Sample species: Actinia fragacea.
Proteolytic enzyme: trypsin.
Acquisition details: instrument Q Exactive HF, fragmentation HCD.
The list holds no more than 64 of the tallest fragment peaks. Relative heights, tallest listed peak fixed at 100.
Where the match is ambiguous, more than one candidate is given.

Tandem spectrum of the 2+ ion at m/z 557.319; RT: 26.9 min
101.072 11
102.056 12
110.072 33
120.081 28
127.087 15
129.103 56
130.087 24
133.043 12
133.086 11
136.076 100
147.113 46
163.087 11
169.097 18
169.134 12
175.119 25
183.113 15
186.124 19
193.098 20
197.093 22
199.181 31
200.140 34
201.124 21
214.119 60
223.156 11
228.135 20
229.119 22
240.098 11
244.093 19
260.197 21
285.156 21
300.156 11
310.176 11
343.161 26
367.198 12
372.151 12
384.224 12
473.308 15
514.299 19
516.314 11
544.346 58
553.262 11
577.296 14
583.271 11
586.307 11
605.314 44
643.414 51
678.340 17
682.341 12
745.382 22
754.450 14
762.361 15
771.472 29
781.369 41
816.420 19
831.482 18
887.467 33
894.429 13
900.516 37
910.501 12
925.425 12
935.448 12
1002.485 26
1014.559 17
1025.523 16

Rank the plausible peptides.
VNEQVANVIK
How sure: very high

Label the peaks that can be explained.
imm Q 101.07, imm E 102.06, y1-H2O 129.10, y1-NH3 130.09, y1 147.11, a2 186.12, b2-NH3 197.09, b2 214.12, y2 260.20, internal VAN 285.16, b3 343.16, internal NEQ 372.15, internal VANV 384.22, y4 473.31, y5 544.35, b5-NH3 553.26, y6 643.41, y7-NH3 754.45, y7 771.47, y8 900.52, y9 1014.56

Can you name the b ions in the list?
b2 and b3.

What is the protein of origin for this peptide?
ES1 protein homolog, mitochondrial-like (LOC116292009, A0A6P8HR42, Actinia tenebrosa), residues 137 to 146.